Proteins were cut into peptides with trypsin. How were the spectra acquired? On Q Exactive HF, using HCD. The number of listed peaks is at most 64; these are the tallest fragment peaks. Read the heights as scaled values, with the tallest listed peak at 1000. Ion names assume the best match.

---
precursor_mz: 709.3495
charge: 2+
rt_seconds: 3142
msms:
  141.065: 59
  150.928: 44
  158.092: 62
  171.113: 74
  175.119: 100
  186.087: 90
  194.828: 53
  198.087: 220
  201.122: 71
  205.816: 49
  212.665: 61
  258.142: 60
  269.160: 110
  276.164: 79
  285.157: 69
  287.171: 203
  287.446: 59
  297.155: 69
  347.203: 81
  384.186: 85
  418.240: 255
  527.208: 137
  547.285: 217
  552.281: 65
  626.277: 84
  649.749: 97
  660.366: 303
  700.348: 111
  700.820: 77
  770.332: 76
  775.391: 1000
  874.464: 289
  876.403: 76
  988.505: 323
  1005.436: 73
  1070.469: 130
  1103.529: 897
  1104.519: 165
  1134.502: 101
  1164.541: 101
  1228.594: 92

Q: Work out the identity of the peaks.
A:
m/z 175.12: y1 +R
m/z 276.16: y2 +T
m/z 347.20: y3 +A
m/z 418.24: y4 +A
m/z 547.29: y5 +E
m/z 660.37: y6 +L
m/z 775.39: y7 +D
m/z 874.46: y8 +V
m/z 988.51: y9 +N
m/z 1103.53: y10 +D
m/z 158.09: y1-NH3
m/z 141.07: b2-H2O
m/z 198.09: b3-H2O
m/z 297.16: b4-H2O
m/z 527.21: b6-NH3
m/z 626.28: b7-NH3
m/z 700.35: p-H2O^2+
m/z 258.14: internal TGV

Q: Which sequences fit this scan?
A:
1) GTGVDNVDLEAATR, 99%

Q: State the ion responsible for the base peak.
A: m/z 775.391 is y7: the last 7 residues (DLEAATR), charge 1+.

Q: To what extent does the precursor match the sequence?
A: The calculated m/z equals 709.3495; accordingly, the error equals 0.0 ppm.

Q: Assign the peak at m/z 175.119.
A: You are looking at y1 at m/z 175.119, which corresponds to the last residue (R), charge 1+.

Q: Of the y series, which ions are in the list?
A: y1, y2, y3, y4, y5, y6, y7, y8, y9 and y10.